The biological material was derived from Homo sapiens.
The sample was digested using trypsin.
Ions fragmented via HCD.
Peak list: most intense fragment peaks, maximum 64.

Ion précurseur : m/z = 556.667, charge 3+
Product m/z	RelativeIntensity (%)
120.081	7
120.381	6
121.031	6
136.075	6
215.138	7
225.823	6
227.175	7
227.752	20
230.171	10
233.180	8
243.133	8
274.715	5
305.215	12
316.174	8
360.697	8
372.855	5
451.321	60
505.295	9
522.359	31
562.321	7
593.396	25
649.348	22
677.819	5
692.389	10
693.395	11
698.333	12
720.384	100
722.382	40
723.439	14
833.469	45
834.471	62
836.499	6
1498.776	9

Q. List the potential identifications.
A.
#1 [TMTpro]-AESGALIEAAK[TMTpro] (99%)

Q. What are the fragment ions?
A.
| m/z | ion |
|---|---|
| 215.138 | int. IE-CO |
| 227.175 | int. LI |
| 243.133 | int. IE |
| 305.215 | whole tag |
| 451.321 | y1 |
| 505.295 | b2 |
| 522.359 | y2 |
| 593.396 | y3 |
| 649.348 | b4 |
| 692.389 | a5 |
| 720.384 | b5 |
| 833.469 | b6 |

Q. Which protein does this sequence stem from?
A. CCR4-NOT transcription complex subunit 10 (CNOT10, Q9H9A5), residues 205 to 215.

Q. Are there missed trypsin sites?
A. No site was missed.

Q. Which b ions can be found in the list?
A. b2, b4, b5 and b6.